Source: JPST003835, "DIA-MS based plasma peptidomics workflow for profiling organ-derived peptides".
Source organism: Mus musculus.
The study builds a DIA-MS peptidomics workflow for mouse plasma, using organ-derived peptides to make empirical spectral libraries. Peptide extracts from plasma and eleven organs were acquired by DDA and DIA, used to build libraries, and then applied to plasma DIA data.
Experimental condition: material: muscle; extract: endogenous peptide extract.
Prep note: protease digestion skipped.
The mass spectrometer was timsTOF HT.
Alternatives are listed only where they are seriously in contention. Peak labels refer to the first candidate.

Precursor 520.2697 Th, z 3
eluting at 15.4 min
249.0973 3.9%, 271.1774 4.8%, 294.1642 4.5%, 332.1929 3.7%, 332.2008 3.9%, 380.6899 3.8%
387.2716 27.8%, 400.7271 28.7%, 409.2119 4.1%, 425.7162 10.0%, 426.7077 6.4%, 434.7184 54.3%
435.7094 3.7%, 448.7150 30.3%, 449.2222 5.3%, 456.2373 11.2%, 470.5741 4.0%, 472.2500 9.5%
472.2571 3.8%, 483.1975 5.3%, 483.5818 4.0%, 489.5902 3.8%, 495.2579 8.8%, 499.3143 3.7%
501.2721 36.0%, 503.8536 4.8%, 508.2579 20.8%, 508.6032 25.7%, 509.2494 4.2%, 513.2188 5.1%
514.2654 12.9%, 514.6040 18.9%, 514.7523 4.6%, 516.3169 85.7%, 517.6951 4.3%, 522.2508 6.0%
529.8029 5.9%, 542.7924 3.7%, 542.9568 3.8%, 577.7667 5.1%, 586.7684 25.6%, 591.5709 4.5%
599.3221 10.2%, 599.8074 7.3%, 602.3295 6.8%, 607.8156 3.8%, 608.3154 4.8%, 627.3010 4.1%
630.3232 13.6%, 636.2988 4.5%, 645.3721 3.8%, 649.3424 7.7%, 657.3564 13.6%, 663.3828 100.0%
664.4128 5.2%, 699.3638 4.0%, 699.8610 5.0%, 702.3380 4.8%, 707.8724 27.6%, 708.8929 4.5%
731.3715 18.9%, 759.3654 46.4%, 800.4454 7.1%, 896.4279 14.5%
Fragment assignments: 271.1774 = y2-NH3; 332.1929 = y5^2+; 387.2716 = y3; 400.7271 = y6^2+; 448.7150 = b8^2+; 456.2373 = y7-H2O^2+; 472.2500 = y11^3+; 501.2721 = b5; 514.2654 = parent-H2O^3+; 514.6040 = parent-NH3^3+; 516.3169 = y4; 522.2508 = b9^2+; 577.7667 = b10-H2O^2+; 586.7684 = b10^2+; 602.3295 = a6; 607.8156 = y9^2+; 608.3154 = y9^2+ isotope; 627.3010 = b11-H2O^2+; 630.3232 = b6; 636.2988 = b11^2+; 645.3721 = y5-H2O; 657.3564 = y10^2+; 663.3828 = y5; 699.3638 = y11-NH3^2+; 699.8610 = y11-NH3^2+ isotope; 707.8724 = y11^2+; 731.3715 = a7; 759.3654 = b7; 800.4454 = y6; 896.4279 = b8
Assignment: GSTVREEHFEVLR
Match confidence: 99%
Modifications: none | Formula: C67H107N21O22 | Precursor error: -1.7 ppm | Share of listed intensity explained: 69% | Bonds covered: 10 of 12 | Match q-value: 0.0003 | Organism: Mus musculus